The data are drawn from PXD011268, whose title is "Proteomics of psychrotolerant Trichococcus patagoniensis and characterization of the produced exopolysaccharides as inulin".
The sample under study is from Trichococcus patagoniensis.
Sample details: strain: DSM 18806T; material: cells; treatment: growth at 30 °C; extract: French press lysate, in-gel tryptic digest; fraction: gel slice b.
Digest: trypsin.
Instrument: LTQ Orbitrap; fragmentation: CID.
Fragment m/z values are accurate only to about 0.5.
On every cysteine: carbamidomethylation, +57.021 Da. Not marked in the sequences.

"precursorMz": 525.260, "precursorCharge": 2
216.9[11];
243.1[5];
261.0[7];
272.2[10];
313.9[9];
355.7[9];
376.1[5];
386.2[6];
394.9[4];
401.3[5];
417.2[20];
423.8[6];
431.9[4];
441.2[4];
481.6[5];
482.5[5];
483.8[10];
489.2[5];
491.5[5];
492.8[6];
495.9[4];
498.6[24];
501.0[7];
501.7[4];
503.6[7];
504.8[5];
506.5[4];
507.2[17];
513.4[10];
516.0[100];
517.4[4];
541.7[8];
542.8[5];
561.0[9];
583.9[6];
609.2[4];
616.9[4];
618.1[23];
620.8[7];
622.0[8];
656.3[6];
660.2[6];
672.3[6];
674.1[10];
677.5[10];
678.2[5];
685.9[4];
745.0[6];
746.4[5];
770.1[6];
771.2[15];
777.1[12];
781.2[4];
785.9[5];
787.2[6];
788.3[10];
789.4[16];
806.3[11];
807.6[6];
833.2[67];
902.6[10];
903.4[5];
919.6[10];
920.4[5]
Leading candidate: SESQEIASAK
Probability correct: 99%
PTMs: none; Elemental formula: C42H72N12O19; Calculated mass: 1048.5037 Da; Matched intensity: 39%; Cleavages seen: 4 of 9; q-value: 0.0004; Protein: CCA-adding enzyme (cca, A0A2T5ILP5); Organism: Trichococcus patagoniensis; Order taken from the database: S1-E2, S3-Q4, A7-K10
Peaks accounted for:
- precursor-H2O 2+, 516.0
- y8, 833.2
- y6, 618.1
- y8 2+, 417.2
- b2, 216.9
- b6, 674.1
- b5, 561.0
- y5, 489.2
- y4, 376.1
- b4, 431.9